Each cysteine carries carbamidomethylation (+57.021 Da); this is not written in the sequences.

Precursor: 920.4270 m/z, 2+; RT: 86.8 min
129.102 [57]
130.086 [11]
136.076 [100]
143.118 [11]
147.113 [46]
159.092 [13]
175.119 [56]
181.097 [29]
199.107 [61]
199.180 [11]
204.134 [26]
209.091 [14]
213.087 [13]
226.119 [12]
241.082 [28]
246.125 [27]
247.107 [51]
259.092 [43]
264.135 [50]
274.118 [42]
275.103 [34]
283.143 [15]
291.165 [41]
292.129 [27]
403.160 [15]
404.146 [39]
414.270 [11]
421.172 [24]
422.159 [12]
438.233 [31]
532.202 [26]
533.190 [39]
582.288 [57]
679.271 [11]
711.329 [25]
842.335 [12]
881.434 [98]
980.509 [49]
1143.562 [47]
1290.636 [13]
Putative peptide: QYEEFYVGLEGSFGSK
Chance of being right: 0.99
Calculated mass: 1838.8363 Da | Explained intensity: 73% | Protein's organism: Homo sapiens | Precursor neutral mass: 1838.839 Da | Stretches of unproven order: Q1-Y2, G8-L9, G11-S12, G14-S15
Annotation: 129.102: y1-H2O; 130.086: y1-NH3; 136.076: immonium Y; 147.113: y1; 241.082: int EE-H2O; 259.092: int EE; 264.135: a2; 274.118: b2-H2O; 275.103: b2-NH3; 291.165: y3; 292.129: b2; 403.160: b3-H2O; 404.146: b3-NH3; 421.172: b3; 438.233: y4; 532.202: b4-H2O; 533.190: b4-NH3; 582.288: y6; 679.271: b5-H2O; 711.329: y7; 842.335: b6-H2O; 881.434: y9; 980.509: y10; 1143.562: y11; 1290.636: y12

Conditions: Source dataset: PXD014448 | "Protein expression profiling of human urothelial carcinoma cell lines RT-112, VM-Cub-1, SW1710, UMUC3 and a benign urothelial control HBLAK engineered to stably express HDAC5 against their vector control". The origin of the sample is Homo sapiens. Conditions of this sample: strain: RT-112; material: cultured cells; genotype: empty vector control; health: urothelial carcinoma; medium: DMEM GlutaMAX with 10% fetal calf serum. Cleaved with trypsin. Fragmentation was carried out by HCD, with Q Exactive as the instrument.